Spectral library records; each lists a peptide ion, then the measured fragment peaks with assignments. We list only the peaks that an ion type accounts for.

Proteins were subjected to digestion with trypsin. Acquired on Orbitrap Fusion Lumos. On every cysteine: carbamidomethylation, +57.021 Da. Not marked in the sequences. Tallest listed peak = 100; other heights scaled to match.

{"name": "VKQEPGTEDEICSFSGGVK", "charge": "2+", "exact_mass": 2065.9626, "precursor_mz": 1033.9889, "mass_to_charge": [101.071, 129.102, 130.086, 147.113, 155.080, 210.159, 211.144, 228.170, 230.114, 240.098, 256.127, 258.108, 303.202, 338.219, 339.202, 356.227, 360.223, 368.194, 385.171, 386.202, 447.256, 467.264, 485.271, 500.200, 518.194, 594.321, 629.239, 681.353, 841.387, 911.392, 954.470, 1083.517, 1198.539, 1485.644, 1582.703], "intensity": [3, 54, 4, 6, 3, 4, 3, 20, 6, 7, 4, 18, 4, 5, 3, 26, 11, 5, 7, 9, 19, 4, 9, 12, 5, 13, 10, 13, 36, 8, 12, 17, 7, 7, 100], "ion": ["Imm-Q", "y1-H2O", "y1-NH3", "y1", "internal-PG", "b2-H2O", "b2-NH3", "b2", "internal-QE-CO", "internal-QE-H2O", "internal-PGT", "internal-QE", "y3", "b3-H2O", "b3-NH3", "b3", "y4", "internal-KQE-H2O", "internal-EPGT", "internal-KQE", "y5", "b4-H2O", "b4", "internal-PGTED", "internal-DEIC", "y6", "internal-PGTEDE", "y7", "y8", "b17++", "y9", "y10", "y11", "y14", "y15"]}
Conf.: confident

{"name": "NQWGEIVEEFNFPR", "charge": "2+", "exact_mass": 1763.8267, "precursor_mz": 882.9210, "mass_to_charge": [120.081, 159.092, 175.119, 187.072, 226.082, 243.109, 244.108, 255.145, 272.172, 373.151, 402.212, 412.162, 419.237, 429.189, 469.188, 516.249, 533.281, 615.255, 680.351, 809.393, 938.433, 1037.502, 1150.586, 1279.631, 1319.637, 1336.650, 1522.738], "intensity": [3, 25, 8, 8, 33, 61, 8, 13, 26, 15, 5, 8, 9, 15, 5, 5, 11, 6, 31, 29, 60, 90, 58, 23, 6, 100, 36], "ion": ["Imm-F", "Imm-W", "y1", "internal-GE", "b2-NH3", "b2", "internal-WG", "y2-NH3", "y2", "internal-WGE", "y3-NH3", "b3-NH3", "y3", "b3", "b4-NH3", "y4-NH3", "y4", "b5", "y5", "y6", "y7", "y8", "y9", "y10", "y11-NH3", "y11", "y12"]}
Conf.: confident